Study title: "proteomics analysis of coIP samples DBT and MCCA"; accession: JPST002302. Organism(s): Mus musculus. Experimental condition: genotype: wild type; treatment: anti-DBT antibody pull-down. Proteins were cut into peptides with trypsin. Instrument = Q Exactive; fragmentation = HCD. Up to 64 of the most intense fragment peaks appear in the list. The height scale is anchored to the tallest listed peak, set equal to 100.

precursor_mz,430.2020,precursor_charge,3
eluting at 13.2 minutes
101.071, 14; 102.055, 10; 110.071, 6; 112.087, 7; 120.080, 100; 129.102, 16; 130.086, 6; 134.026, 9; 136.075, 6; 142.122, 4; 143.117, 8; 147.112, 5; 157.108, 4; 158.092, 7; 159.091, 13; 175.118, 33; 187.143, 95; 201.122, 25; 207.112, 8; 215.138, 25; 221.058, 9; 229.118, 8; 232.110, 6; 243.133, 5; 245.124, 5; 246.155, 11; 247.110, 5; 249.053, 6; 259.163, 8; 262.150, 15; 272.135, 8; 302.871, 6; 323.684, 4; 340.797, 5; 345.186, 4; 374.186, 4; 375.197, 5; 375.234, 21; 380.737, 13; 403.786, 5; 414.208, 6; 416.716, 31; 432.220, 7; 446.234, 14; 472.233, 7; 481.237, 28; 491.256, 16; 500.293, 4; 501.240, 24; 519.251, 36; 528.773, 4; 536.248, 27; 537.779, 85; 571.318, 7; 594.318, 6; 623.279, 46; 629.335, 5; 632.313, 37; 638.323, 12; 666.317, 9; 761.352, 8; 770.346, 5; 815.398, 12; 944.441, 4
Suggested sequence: none found